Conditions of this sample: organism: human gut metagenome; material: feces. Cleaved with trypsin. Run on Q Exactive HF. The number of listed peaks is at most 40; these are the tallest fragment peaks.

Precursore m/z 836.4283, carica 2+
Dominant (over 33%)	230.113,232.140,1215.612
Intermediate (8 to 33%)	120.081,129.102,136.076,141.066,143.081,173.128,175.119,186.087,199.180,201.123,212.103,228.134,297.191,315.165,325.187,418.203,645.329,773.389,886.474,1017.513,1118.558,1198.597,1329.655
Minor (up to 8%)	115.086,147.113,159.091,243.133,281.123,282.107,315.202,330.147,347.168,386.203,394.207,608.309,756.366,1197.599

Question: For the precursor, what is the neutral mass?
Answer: Multiplying (m/z − 1.00728) by 2 gives a neutral mass of 1670.842 Da.

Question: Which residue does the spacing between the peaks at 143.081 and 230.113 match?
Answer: Peak-to-peak difference 87.032; matches serine (S), residue mass 87.032.

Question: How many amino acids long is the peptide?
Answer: 16 residues long.

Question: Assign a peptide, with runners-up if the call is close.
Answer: AASLNPTMIQNIAN(+0.98)GR (0.99)

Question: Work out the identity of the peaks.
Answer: 115.086 (a2), 143.081 (b2), 173.128 (int(SL-CO)), 175.119 (y1), 201.123 (int(SL)), 212.103 (b3-H2O), 228.134 (int(LN)), 230.113 (b3), 232.140 (y2), 315.165 (int(SLN)), 325.187 (b4-H2O), 330.147 (int(PTM)), 347.168 (y3), 386.203 (int(ASLN)), 418.203 (y4), 608.309 (y11^2), 645.329 (y6), 756.366 (y7-NH3), 773.389 (y7), 886.474 (y8), 1017.513 (y9), 1118.558 (y10), 1197.599 (y11-H2O), 1198.597 (y11-H2O isotope), 1215.612 (y11), 1329.655 (y12)

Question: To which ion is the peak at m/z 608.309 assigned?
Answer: Peak at m/z 608.309, assigned y11^2: the last 11 residues (PTMIQNIANGR), charge 2+.

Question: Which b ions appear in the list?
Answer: b2 and b3.

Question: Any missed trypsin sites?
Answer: None were missed.

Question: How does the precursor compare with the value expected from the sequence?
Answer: The m/z should be 836.4278 in theory, so the error is +0.6 ppm.